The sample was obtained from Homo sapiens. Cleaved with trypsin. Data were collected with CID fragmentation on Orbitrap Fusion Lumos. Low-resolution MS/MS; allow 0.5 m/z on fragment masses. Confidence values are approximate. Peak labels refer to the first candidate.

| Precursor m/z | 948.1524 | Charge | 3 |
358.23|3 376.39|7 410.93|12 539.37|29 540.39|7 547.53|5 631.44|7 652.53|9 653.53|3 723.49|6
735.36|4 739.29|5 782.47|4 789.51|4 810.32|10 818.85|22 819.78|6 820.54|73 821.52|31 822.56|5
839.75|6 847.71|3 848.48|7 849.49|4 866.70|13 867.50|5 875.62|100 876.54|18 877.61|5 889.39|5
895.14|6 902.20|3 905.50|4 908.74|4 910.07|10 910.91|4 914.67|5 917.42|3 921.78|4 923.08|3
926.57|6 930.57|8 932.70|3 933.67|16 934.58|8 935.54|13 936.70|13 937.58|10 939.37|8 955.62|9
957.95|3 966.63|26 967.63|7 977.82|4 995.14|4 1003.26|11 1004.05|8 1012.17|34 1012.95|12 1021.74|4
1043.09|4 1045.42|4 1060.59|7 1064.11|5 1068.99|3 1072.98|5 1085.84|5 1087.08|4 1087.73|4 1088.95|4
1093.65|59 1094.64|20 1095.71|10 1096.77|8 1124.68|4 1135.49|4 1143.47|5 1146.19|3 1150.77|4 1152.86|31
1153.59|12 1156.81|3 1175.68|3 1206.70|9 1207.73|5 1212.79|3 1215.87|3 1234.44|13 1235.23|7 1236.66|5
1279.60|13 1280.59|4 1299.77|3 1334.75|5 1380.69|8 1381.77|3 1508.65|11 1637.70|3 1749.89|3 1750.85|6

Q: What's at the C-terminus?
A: Lysine (K)

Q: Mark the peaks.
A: 376.39 is y1; 539.37 is y2; 652.53 is y3; 723.49 is y4; 820.54 is y5; 410.93 is y5^2; 933.67 is y6; 1093.65 is y7; 1206.70 is y8; 1334.75 is y9; 782.47 is y11^2; 735.36 is b4; 848.48 is b5; 935.54 is b6; 1279.60 is b9; 1380.69 is b10; 1508.65 is b11; 818.85 is b12^2; 955.62 is b14^2; 1012.17 is b15^2; 1060.59 is b16^2; 1152.86 is b18^2; 1234.44 is b19^2; 1003.26 is b15-18^2; 866.70 is y12-18^2 or b13-18^2; 875.62 is y12^2 or b13^2; 540.39 is y2 isotope; 653.53 is y3 isotope; 821.52 is y5 isotope; 849.49 is b5 isotope; 934.58 is y6 isotope; 1094.64 is y7 isotope; 1207.73 is y8 isotope; 1280.59 is b9 isotope; 1381.77 is b10 isotope

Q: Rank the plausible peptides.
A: [TMT6plex]-SEEC[Carbamidomethyl]LSGTWTQQIC[Carbamidomethyl]LPAIYK[TMT6plex]
Confidence: almost certain, 99%

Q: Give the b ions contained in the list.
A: b4, b5, b6, b9, b10, b11, b12, b14, b15, b16, b18 and b19.

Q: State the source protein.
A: Hepatocyte growth factor receptor (MET, P08581), residues 548 to 567.